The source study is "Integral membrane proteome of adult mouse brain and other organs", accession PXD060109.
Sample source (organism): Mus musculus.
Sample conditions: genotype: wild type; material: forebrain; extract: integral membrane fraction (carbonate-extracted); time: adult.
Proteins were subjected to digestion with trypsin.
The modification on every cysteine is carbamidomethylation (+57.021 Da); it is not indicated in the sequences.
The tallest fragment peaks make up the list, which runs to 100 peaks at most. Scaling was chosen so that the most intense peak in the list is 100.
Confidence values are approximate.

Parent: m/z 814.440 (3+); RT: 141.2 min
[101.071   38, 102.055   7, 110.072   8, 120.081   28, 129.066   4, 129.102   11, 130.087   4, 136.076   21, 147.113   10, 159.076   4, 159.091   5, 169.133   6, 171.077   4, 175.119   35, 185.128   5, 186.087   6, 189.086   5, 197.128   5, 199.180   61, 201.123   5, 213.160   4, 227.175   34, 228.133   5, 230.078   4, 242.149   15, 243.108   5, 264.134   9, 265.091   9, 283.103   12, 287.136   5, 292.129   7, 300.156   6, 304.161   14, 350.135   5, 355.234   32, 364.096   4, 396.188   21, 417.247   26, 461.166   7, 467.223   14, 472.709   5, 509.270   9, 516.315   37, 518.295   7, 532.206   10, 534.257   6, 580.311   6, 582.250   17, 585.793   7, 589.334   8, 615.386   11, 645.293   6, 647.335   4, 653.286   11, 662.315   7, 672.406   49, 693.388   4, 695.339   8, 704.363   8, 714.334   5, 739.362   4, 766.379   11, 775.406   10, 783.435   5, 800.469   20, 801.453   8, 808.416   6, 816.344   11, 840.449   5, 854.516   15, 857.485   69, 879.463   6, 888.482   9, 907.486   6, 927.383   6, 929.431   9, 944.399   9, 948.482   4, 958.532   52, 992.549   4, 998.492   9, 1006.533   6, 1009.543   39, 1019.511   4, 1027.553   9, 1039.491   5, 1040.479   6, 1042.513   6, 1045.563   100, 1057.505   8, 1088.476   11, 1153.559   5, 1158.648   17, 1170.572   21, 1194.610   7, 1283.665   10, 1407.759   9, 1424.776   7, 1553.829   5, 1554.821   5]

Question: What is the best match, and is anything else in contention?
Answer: LLQYADALEH(ox)LLSTGQGVVLER
P(correct): 0.90

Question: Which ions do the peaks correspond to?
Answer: [(101.071, "immonium Q"), (102.055, "immonium E"), (110.072, "immonium H"), (136.076, "immonium Y"), (159.076, "int(TG)"), (171.077, "int(ST-H2O)"), (175.119, "y1"), (185.128, "int(AL)"), (186.087, "int(GQ)"), (189.086, "int(ST)"), (199.180, "a2"), (201.123, "int(LS)"), (213.160, "int(VL)"), (227.175, "b2"), (242.149, "int(LQ)"), (243.108, "int(GQG)"), (264.134, "int(QY-CO)"), (265.091, "int(EH(ox)-H2O)"), (283.103, "int(EH(ox))"), (287.136, "y2-NH3"), (292.129, "int(QY)"), (300.156, "int(DAL)"), (304.161, "y2"), (350.135, "int(YAD)"), (355.234, "b3"), (396.188, "int(LEH(ox))"), (417.247, "y3"), (467.223, "int(ALEH(ox))"), (509.270, "int(LEH(ox)L)"), (516.315, "y4"), (518.295, "b4"), (585.793, "b10(2+)"), (589.334, "b5"), (615.386, "y5"), (672.406, "y6"), (704.363, "b6"), (775.406, "b7"), (783.435, "y7-NH3"), (800.469, "y7"), (840.449, "y8-NH3"), (857.485, "y8"), (888.482, "b8"), (958.532, "y9"), (1027.553, "y10-H2O"), (1045.563, "y10"), (1153.559, "b10-NH3"), (1158.648, "y11"), (1170.572, "b10"), (1283.665, "b11"), (1407.759, "y13-NH3"), (1424.776, "y13"), (1553.829, "y14"), (1554.821, "y14 M+1")]